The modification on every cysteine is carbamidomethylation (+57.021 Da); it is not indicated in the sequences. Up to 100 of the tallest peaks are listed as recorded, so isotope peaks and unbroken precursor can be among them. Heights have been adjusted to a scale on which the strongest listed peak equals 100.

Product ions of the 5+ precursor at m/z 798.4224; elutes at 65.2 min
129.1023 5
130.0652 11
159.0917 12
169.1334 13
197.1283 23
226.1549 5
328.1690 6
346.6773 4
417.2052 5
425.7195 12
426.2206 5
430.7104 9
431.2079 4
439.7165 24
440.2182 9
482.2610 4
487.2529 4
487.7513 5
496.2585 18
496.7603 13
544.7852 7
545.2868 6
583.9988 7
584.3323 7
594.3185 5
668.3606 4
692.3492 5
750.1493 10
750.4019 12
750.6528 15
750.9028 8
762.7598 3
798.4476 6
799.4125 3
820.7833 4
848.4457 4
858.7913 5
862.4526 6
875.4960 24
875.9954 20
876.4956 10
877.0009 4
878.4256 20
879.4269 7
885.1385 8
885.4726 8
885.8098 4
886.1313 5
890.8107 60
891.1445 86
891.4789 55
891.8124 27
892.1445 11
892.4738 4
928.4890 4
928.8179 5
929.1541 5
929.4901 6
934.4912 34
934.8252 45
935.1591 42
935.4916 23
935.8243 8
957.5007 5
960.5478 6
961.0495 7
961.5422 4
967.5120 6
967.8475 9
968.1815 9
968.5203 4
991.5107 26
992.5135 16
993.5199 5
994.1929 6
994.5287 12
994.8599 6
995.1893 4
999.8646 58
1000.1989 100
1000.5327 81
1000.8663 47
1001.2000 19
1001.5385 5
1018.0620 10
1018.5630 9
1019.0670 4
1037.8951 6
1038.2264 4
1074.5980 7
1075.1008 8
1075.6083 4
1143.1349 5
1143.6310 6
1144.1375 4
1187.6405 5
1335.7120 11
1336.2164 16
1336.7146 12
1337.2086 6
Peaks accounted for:
- 129.1023: y1-H2O
- 159.0917: immonium W
- 169.1334: int. PV-CO
- 197.1283: int. PV
- 226.1549: b2
- 328.1690: int. PVM
- 346.6773: b6++
- 430.7104: b7-H2O++
- 431.2079: b7-H2O++ M+1
- 439.7165: b7++
- 440.2182: b7++ M+1
- 487.2529: b8-H2O++
- 496.2585: b8++
- 496.7603: b8++ M+1
- 544.7852: b9++
- 545.2868: b9++ M+1
- 583.9988: y15+++
- 584.3323: y15+++ M+1
- 594.3185: b10++
- 692.3492: b6
- 875.4960: y15++
- 875.9954: y15++ M+1
- 876.4956: y15++ M+2
- 877.0009: y15++ M+3
- 878.4256: b7
- 879.4269: b7 M+1
- 890.8107: y24+++
- 891.1445: y24+++ M+1
- 891.4789: y24+++ M+2
- 891.8124: y24+++ M+3
- 934.4912: y25+++
- 934.8252: y25+++ M+1
- 935.1591: y25+++ M+2
- 935.4916: y25+++ M+3
- 960.5478: y17++
- 961.0495: y17++ M+1
- 967.5120: y26+++
- 967.8475: y26+++ M+1
- 968.1815: y26+++ M+2
- 968.5203: y26+++ M+3
- 991.5107: b8
- 992.5135: b8 M+1
- 993.5199: b8 M+2
- 999.8646: y27+++
- 1000.1989: y27+++ M+1
- 1000.5327: y27+++ M+2
- 1000.8663: y27+++ M+3
- 1018.0620: y18++
- 1018.5630: y18++ M+1
- 1019.0670: y18++ M+2
- 1074.5980: y19++
- 1075.1008: y19++ M+1
- 1075.6083: y19++ M+2
- 1143.1349: y20++
- 1143.6310: y20++ M+1
- 1144.1375: y20++ M+2
- 1187.6405: b10
- 1335.7120: y24++
- 1336.2164: y24++ M+1
- 1336.7146: y24++ M+2
- 1337.2086: y24++ M+3
Call: KPHNQSWLPVMPNSSHLDAVPQATQISRSRVHNKK [98%]
Modifications: none | Monoisotopic mass: 3987.0762 Da | Precursor error: -0.1 ppm | Intensity explained: 81% | Source protein: SWI/SNF-related matrix-associated actin-dependent regulator of chromatin subfamily B member 1-A isoform X1 (LOC113503098, A0A7E5WKR5) | Species: Trichoplusia ni | Neutral mass: 3987.076 Da | Residues the ladder does not order: K1-P2, H3-S6, P12-S15, A19-V20, P21-K35

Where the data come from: Organism of origin: Trichoplusia ni. The sample: strain: High Five cells; material: purified recombinant human UBR4/KCMF1/CALM1 complex with copurified insect proteins; extract: HisTrap affinity and size-exclusion purification. Protein digestion was performed with trypsin. Precursors were fragmented using HCD; instrument: Orbitrap Exploris 480.